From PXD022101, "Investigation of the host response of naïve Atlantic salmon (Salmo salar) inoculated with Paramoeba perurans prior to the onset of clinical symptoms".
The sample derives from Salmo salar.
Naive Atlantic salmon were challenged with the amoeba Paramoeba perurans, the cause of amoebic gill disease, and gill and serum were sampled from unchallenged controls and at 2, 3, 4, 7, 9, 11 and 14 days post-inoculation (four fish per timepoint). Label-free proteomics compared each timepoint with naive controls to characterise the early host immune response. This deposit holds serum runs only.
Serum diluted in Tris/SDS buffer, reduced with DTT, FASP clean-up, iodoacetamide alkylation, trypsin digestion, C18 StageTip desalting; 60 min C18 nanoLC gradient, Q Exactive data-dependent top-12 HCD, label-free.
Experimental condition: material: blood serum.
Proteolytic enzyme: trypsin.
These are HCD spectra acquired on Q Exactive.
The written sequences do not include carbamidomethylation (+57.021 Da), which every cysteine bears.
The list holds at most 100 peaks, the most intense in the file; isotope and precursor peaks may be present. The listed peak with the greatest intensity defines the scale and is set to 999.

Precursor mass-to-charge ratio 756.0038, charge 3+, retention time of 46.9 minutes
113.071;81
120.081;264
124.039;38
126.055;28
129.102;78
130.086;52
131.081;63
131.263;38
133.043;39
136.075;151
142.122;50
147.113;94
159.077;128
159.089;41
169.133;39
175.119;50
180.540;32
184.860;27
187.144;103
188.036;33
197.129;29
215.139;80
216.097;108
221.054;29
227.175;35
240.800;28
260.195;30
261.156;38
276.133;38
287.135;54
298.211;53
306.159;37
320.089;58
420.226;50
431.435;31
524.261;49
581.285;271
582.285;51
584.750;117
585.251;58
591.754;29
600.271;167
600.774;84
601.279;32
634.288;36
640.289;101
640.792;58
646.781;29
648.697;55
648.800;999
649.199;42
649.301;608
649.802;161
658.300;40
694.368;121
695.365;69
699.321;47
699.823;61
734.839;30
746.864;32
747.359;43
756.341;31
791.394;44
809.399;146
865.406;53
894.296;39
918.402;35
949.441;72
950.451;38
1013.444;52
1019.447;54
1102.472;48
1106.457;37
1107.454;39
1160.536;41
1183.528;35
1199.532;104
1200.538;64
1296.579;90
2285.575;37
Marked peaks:
ion	m/z
Imm-F	120.081
a2	131.081
b2	159.077
y1	175.119
b3	216.097
internal-FGA	276.133
b4	287.135
y2	306.159
internal-GM[Oxidation]D	320.089
y4	524.261
y5	581.285
y5 isotope	582.285
b14-18^2+	646.781
y6	694.368
y7-18	791.394
y7	809.399
y9	1013.444
b11	1019.447
y10	1160.536
Leading candidate: TGGAADRFGADSFGM[Oxidation]DLGAFMR
Estimated confidence: very strong, 99%
Theoretical neutral mass: 2264.9943 Da
Explained intensity: 25%
Protein match: Fibrinogen alpha chain (LOC106578169, A0A1S3N9Y0)
Order taken from the database: T1-G2, A5-D11, G14-M15, A19-F20